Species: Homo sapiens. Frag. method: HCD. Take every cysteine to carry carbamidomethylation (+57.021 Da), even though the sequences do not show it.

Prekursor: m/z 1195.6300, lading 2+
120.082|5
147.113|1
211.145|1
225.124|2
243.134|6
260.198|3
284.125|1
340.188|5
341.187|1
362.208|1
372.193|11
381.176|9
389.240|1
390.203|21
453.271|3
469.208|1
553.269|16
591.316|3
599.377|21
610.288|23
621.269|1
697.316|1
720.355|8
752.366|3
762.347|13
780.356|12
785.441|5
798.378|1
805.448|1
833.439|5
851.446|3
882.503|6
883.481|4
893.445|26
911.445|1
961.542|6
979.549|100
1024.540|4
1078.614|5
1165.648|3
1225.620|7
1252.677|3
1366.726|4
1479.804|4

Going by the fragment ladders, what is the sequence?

The precursor appears at m/z 1195.6300 with charge 2+; its neutral mass is 2389.245 Da.

y series | from C-terminus | start H2O + H+ (19.018):
y1 147.113: +128.095 = K
y2 260.198: +113.085 = L/I
y3 389.240: +129.042 = E
y5 599.377: +210.137 = a gap consistent with L/I + P
y(n) 785.441: +186.064 = a gap consistent with W, or A + D, or E + G
y(n) 882.503: +97.062 = P
y(n) 979.549: +97.046 = P
y(n) 1078.614: +99.065 = V
y(n) 1165.648: +87.034 = S
y(n) 1252.677: +87.029 = S
y(n) 1366.726: +114.049 = N
y(n) 1479.804: +113.078 = L/I
Between the last y ion and the whole peptide (MH+): 910.45 = a gap (residues unknown)

b-ion series, N-terminus onward, starting at 1.007 (a proton):
b2 243.134: +242.127 = a gap consistent with E + L/I, or K + N
b3 390.203: +147.069 = F
b4 553.269: +163.066 = Y
b5 610.288: +57.019 = G
b6 697.316: +87.028 = S
b8 911.445: +214.129 = a gap consistent with L/I + T
b9 1024.540: +113.095 = L/I
b11 1225.620: +201.080 = a gap consistent with N + S

Result: <gap 242.127>FYGS<gap 214.129>LNSSVPP<gap 186.064><gap 210.137>ELK, incomplete where a mass is shown. L is written for L/I.

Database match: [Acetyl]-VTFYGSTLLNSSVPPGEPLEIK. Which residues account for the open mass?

- [Acetyl]-VT: calculated 242.127, observed 242.127
- TL: calculated 214.132, observed 214.129
- GE: calculated 186.064, observed 186.064
- PL: calculated 210.137, observed 210.137
Calculated mass 2389.242 Da; observed 2389.245 Da.

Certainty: 99%
Identified fragments: 979.549: y9 | 893.445: b8-H2O | 610.288: b5 | 599.377: y5 | 390.203: b3 | 553.269: b4 | 780.356: b7-H2O | 372.193: b3-H2O | 381.176: int. PPGE | 1225.620: b11 | 961.542: y9-H2O | 243.134: b2 | 882.503: y8 | 340.188: int. EPL | 120.082: imm F | 785.441: y7 | 1078.614: y10 | 1024.540: b9 | 1366.726: y13 | 1479.804: y14 | 260.198: y2 | 591.316: int. PPGEPL | 1252.677: y12 | 453.271: int. PLEI | 1165.648: y11 | 225.124: b2-H2O | 697.316: b6 | 362.208: a3 | 284.125: int. PGE | 469.208: int. TFYG | 911.445: b8 | 147.113: y1 | 389.240: y3 | 211.145: int. PL